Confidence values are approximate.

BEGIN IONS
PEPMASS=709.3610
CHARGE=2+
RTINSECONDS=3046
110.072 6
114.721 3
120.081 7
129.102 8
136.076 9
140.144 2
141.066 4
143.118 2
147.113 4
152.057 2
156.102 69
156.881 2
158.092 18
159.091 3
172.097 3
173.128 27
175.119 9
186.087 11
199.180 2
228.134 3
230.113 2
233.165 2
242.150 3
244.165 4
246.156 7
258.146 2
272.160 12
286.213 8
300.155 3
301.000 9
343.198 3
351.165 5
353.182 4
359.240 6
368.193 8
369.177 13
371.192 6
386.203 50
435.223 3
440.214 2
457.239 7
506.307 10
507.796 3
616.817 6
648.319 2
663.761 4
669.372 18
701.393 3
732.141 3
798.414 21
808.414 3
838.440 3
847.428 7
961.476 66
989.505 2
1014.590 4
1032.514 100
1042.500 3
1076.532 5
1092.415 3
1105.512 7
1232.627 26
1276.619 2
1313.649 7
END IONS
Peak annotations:
175.119	y1 +R
246.156	y2 +A
359.240	y3 +I
506.307	y4 +F
669.372	y5 +Y
798.414	y6 +E
961.476	y7 +Y
1032.514	y8 +A
1232.627	y9 +K(lac)
616.817	y9++
186.087	b2 +NA
386.203	b3 +K(lac)
457.239	b4 +A
368.193	b3-H2O
369.177	b3-NH3
440.214	b4-NH3
158.092	a2
244.165	internal AK(lac)-CO
272.160	internal AK(lac)
343.198	internal AK(lac)A
435.223	internal K(lac)AY
120.081	imm F
136.076	imm Y
Best hit: NAK(lac)AYEYFIAR, probability 90%
Monoisotopic mass: 1416.7038 Da
Explained intensity: 63%
Bonds covered: 9 of 10
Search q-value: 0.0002
From protein: Allergen Cr-PI-like (LOC113208947, A0A6J1SMP2)

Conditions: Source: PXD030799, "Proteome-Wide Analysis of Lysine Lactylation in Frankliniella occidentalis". The specimen is from Frankliniella sp. BIOUG14947-G11. Sample details: material: whole insect; extract: anti-lactyllysine immunoaffinity enrichment. The digest was prepared with trypsin. Note that the data were acquired on Q Exactive HF with HCD fragmentation.